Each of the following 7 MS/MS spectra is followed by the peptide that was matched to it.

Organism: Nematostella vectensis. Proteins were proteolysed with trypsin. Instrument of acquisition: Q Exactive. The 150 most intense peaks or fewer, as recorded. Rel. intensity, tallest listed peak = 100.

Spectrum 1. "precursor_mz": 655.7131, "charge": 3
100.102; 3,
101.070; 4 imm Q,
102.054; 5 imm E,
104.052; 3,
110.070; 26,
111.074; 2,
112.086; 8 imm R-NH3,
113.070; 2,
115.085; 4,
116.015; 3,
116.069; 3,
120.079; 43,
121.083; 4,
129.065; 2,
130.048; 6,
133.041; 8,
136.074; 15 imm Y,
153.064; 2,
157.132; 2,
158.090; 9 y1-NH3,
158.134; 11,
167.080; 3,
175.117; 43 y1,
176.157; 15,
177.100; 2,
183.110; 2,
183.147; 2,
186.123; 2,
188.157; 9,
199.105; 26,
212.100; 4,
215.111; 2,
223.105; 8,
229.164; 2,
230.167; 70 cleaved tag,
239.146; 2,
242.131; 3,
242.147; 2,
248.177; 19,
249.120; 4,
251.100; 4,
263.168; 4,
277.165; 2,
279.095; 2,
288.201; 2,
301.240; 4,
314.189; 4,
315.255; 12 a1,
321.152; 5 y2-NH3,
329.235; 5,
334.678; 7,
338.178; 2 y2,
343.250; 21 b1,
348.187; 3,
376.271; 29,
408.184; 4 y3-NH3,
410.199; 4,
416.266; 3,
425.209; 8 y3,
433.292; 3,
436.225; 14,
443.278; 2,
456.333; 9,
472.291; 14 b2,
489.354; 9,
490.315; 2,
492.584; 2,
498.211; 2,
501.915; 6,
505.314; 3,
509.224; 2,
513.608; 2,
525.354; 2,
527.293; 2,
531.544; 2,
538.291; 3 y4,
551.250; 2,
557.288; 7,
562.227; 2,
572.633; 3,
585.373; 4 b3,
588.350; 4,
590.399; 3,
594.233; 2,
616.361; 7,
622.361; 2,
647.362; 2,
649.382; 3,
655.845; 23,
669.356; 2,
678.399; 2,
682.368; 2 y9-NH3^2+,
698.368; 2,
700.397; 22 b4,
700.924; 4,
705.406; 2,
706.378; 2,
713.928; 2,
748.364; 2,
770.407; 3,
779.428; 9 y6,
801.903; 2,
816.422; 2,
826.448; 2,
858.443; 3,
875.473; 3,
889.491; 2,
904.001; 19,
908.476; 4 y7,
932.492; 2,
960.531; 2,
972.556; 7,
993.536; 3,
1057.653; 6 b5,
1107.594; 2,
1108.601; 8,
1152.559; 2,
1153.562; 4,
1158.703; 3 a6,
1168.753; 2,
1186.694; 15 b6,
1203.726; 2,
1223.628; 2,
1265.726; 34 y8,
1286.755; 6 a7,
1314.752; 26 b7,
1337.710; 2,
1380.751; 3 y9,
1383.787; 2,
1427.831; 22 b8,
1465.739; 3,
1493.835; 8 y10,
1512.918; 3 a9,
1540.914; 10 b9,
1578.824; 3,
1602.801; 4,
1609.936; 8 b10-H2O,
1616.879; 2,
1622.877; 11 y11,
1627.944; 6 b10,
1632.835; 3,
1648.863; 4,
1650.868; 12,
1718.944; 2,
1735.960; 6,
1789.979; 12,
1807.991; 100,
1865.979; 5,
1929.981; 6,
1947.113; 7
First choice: (+229.16)-LELDK(+229.16)EQLISYR, firm
Error: -8.8 ppm | Cleavages seen: 11 of 11 | Precursor neutral mass: 1964.117 Da

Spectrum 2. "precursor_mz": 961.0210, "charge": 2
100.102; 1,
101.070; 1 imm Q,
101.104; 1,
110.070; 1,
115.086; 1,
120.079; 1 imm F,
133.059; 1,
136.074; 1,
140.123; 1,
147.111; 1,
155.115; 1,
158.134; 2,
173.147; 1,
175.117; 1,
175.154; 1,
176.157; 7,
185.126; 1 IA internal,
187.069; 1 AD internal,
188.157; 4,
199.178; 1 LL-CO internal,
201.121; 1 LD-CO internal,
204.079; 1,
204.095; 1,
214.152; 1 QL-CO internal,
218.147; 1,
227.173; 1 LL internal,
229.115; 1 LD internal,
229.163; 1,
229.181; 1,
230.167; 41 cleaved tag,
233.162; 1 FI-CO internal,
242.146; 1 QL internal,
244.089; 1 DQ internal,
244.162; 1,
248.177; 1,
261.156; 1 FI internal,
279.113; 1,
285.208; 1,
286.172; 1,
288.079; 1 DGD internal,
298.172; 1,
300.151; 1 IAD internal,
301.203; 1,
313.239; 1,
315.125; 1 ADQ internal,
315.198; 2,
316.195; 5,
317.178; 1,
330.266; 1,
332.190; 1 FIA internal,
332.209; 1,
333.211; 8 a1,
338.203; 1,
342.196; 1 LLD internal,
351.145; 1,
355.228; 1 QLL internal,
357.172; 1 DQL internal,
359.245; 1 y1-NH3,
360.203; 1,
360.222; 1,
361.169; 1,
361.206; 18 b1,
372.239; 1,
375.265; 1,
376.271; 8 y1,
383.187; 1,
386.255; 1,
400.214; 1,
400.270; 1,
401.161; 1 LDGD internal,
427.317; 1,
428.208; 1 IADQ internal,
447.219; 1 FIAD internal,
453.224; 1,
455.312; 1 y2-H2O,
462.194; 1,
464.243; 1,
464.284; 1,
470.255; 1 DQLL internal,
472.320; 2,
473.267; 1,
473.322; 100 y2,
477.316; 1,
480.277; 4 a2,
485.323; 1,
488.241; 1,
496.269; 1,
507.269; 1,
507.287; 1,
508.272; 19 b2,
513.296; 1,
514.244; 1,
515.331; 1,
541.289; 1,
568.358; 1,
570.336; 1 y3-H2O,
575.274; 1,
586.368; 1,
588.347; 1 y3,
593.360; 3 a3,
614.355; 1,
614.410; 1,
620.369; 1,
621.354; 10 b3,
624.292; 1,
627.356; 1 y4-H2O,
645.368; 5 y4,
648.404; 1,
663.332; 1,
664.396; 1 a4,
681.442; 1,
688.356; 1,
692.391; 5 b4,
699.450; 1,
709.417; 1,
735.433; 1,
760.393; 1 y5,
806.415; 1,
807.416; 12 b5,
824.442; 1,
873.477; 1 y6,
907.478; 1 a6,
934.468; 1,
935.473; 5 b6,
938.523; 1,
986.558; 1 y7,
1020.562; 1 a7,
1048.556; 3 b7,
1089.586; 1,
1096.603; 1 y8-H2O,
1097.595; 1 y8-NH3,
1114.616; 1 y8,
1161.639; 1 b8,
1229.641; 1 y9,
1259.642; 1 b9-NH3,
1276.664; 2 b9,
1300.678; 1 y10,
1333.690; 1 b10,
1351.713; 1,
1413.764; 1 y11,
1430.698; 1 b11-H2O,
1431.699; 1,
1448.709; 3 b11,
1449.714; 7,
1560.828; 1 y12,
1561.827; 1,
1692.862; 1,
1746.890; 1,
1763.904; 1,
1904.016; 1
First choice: (+229.16)-MFIADQLLDGDPK(+229.16), firm
Error: -8.2 ppm | Cleavages seen: 12 of 12 | Precursor neutral mass: 1920.027 Da

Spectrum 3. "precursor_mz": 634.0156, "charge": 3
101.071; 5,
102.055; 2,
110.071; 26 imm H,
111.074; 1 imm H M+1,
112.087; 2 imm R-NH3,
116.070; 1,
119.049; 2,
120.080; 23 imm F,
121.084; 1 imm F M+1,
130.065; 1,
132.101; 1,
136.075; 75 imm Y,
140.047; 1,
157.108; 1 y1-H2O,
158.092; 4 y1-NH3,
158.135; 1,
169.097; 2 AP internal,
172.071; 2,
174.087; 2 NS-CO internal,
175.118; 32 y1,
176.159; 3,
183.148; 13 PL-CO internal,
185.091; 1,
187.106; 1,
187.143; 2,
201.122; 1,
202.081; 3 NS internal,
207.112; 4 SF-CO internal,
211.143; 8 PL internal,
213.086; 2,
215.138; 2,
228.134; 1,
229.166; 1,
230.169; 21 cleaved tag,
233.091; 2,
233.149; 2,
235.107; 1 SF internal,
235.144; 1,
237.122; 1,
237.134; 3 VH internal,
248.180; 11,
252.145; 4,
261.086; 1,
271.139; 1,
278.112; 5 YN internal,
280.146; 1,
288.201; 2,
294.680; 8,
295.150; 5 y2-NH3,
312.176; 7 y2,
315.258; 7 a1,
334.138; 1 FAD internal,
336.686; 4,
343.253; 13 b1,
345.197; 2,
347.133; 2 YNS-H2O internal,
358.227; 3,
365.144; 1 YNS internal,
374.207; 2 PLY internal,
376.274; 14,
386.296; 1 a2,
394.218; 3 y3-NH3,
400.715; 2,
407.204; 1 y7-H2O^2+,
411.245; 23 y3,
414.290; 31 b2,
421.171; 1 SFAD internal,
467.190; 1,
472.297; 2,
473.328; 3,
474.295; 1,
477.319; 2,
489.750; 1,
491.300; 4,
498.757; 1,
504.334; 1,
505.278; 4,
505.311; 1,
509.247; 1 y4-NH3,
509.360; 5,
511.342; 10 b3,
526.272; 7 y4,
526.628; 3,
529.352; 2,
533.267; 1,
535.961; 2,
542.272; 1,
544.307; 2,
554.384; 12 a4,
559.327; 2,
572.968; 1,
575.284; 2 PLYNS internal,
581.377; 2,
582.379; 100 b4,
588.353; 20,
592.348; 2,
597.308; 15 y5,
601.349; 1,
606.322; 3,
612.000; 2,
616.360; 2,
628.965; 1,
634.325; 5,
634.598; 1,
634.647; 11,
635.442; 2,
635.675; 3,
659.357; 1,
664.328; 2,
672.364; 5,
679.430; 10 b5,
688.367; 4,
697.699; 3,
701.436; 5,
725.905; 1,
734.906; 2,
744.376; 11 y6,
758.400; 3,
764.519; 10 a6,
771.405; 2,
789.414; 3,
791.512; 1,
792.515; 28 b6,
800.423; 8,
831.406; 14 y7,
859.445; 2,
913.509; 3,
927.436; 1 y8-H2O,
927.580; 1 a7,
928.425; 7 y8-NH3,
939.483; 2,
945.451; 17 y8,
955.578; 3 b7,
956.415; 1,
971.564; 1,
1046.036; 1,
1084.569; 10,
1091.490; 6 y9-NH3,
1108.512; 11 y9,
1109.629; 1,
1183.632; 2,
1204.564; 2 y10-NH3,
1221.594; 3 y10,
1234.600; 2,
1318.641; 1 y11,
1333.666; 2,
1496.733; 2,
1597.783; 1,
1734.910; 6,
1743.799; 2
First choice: (+229.16)-IAPAPLYNSFADVHR, firm
Error: +2.3 ppm | Cleavages seen: 14 of 14 | Precursor neutral mass: 1899.025 Da

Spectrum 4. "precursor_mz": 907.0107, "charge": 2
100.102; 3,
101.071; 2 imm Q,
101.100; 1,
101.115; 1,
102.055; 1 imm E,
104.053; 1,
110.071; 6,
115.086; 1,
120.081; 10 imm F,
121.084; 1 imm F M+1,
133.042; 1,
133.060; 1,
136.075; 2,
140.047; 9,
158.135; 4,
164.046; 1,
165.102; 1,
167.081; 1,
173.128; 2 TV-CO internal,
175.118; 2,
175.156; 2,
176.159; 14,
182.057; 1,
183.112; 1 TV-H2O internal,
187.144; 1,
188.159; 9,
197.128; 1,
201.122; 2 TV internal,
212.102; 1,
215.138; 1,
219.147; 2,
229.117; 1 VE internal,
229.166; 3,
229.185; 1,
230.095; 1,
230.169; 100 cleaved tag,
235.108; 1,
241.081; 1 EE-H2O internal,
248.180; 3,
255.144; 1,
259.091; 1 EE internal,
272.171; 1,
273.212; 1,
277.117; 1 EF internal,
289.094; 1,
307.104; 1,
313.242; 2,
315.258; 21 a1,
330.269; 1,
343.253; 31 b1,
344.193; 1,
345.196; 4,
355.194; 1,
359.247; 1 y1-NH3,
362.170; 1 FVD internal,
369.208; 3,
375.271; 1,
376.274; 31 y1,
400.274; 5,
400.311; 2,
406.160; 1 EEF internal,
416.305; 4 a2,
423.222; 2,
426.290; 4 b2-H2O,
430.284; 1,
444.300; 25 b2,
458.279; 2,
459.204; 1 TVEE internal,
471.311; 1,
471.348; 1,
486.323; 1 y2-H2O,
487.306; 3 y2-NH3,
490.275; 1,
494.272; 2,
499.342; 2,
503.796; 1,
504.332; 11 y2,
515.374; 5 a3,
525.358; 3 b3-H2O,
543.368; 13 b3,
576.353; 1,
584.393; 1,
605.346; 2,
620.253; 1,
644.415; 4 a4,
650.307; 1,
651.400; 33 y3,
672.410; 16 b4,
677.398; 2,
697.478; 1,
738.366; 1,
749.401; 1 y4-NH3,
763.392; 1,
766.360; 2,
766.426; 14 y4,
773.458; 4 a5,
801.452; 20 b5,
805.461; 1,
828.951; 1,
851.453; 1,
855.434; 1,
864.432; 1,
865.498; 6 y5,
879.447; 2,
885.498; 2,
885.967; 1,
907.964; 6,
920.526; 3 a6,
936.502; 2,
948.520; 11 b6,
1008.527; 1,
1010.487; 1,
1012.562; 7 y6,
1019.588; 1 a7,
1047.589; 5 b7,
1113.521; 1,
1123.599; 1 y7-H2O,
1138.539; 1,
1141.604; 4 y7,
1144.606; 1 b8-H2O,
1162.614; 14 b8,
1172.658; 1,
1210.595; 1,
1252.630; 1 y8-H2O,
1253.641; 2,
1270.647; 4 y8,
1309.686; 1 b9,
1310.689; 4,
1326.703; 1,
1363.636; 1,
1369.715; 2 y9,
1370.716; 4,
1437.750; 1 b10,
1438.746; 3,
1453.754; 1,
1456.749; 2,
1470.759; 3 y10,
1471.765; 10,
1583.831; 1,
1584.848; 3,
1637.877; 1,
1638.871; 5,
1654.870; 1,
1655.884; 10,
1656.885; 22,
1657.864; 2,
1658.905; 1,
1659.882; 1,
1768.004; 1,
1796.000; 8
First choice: (+229.16)-LTVEEFVDFQK(+229.16), firm
Error: -0.4 ppm | Cleavages seen: 10 of 10 | Precursor neutral mass: 1812.007 Da

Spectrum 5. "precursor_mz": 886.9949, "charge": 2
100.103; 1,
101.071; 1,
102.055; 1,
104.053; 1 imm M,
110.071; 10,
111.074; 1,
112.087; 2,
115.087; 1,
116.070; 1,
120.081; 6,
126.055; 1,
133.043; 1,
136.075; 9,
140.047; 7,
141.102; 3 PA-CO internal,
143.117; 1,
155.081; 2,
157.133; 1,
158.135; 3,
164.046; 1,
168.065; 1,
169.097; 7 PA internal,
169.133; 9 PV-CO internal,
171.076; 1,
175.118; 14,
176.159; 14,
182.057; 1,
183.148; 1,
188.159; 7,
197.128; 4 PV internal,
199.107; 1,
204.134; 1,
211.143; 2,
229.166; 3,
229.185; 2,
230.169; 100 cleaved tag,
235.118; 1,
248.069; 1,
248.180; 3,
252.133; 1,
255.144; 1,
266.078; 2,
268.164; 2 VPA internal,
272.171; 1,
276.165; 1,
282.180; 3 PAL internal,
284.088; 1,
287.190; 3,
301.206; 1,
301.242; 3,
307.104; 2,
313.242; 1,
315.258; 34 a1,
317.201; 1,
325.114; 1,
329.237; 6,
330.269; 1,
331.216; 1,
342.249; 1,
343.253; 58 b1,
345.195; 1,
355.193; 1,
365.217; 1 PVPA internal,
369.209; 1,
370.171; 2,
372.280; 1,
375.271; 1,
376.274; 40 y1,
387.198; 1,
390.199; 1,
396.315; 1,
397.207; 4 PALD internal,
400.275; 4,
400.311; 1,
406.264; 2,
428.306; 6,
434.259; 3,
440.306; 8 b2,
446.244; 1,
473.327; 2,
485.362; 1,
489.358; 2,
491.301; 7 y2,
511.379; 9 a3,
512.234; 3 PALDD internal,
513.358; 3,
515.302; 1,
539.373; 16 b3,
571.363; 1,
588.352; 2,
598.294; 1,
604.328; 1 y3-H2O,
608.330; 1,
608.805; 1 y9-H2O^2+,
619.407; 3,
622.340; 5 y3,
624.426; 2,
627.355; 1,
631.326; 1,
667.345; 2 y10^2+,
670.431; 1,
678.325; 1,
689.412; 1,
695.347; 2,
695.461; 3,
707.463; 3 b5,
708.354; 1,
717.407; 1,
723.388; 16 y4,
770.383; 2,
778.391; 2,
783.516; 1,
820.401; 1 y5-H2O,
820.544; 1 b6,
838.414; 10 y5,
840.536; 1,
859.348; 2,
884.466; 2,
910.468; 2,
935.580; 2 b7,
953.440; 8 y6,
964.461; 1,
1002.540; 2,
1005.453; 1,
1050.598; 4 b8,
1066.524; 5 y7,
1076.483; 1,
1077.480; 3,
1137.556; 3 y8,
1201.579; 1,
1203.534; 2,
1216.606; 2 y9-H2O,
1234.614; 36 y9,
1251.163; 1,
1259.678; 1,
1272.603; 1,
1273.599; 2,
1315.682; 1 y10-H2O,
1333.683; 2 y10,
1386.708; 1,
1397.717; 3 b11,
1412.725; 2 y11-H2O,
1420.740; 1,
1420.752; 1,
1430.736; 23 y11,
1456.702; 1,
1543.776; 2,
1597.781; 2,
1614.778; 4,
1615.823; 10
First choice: (+229.16)-LPVPALDDTMDK(+229.16), firm
Error: -2.4 ppm | Cleavages seen: 11 of 11 | Precursor neutral mass: 1771.975 Da

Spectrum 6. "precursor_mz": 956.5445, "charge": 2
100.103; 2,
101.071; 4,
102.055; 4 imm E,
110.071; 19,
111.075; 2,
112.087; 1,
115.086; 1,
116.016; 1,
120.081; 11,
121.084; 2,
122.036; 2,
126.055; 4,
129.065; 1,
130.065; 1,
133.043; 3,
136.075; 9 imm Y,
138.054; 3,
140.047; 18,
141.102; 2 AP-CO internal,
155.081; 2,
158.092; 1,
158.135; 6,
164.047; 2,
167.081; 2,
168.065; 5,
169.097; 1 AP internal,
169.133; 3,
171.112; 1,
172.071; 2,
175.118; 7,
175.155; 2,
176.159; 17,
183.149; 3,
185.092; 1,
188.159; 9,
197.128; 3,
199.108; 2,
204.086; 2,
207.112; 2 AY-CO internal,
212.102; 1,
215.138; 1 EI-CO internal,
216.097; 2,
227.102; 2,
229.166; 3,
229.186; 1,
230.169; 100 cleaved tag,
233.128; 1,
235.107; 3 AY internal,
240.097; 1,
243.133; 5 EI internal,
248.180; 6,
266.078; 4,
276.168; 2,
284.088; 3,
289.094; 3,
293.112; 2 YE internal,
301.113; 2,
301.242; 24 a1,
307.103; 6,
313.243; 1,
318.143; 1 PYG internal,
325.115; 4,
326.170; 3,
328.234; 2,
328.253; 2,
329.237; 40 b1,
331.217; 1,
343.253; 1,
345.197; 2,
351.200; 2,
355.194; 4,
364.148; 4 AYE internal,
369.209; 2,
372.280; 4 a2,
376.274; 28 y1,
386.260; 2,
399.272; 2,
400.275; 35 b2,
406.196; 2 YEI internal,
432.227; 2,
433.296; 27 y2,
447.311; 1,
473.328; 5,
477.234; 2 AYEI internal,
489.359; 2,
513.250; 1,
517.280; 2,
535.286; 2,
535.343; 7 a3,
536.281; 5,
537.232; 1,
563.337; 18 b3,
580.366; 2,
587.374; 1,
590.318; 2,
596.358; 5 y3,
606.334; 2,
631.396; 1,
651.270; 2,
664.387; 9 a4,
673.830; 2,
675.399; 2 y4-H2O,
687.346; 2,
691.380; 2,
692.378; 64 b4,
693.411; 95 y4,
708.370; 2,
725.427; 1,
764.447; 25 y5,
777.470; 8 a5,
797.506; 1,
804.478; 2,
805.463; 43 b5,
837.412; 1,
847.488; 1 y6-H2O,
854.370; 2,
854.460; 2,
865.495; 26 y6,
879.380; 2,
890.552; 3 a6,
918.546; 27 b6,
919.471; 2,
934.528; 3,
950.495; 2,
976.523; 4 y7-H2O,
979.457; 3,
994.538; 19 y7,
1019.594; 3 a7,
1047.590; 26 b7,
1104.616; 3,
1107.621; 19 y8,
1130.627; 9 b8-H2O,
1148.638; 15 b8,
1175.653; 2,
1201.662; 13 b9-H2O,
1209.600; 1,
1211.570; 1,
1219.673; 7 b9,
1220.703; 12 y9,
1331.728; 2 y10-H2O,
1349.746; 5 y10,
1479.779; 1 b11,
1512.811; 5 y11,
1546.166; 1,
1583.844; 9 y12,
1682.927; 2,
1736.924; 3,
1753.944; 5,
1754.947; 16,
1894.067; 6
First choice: (+229.16)-VAYEILETAPYGK(+229.16), firm
Error: -0.8 ppm | Cleavages seen: 12 of 12 | Precursor neutral mass: 1911.074 Da

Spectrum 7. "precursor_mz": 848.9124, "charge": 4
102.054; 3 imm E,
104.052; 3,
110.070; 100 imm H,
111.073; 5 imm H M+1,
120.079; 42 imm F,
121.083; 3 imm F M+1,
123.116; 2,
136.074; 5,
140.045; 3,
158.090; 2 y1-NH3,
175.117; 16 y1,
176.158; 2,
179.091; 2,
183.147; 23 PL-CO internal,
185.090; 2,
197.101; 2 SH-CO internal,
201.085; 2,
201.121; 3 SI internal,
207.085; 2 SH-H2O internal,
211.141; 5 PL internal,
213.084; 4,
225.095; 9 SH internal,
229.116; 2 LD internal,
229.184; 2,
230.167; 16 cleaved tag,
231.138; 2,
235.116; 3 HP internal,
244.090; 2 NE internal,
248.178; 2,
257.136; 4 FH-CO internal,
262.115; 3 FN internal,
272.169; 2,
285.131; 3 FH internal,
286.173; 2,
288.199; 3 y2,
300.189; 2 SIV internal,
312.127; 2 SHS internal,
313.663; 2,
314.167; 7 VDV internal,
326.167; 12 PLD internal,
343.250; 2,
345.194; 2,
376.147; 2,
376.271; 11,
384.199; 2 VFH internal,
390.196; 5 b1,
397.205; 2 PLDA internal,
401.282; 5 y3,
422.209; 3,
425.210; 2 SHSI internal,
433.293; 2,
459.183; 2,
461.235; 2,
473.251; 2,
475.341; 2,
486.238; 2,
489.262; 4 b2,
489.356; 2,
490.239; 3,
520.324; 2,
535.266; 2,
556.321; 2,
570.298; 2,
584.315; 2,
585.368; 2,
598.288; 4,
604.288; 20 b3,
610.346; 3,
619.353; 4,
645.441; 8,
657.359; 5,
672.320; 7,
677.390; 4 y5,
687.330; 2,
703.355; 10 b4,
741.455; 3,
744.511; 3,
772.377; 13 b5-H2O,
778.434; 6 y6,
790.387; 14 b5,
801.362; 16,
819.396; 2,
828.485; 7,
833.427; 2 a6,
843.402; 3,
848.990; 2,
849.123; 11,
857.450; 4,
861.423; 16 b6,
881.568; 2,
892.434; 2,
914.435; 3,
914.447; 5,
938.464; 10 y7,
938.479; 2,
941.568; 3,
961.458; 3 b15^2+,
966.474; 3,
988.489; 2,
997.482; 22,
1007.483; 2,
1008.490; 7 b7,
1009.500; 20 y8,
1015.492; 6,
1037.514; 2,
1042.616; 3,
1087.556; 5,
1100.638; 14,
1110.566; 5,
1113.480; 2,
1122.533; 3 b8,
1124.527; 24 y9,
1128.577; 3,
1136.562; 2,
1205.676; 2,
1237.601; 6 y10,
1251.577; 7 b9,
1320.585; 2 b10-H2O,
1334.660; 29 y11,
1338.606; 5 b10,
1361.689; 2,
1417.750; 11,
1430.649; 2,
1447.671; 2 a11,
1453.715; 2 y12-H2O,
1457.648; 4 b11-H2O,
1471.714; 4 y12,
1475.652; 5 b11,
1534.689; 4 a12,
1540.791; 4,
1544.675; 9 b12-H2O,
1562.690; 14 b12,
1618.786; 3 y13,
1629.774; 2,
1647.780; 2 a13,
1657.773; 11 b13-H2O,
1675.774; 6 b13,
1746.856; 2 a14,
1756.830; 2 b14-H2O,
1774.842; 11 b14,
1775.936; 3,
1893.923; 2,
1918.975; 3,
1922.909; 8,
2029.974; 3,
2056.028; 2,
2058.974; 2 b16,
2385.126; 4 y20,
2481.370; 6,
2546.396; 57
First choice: (+229.16)-C(+57.02)VDVSAFNESHSIVFHPLDAC(+57.02)TFELLR, firm
Error: -9.6 ppm | Cleavages seen: 25 of 26 | Precursor neutral mass: 3391.620 Da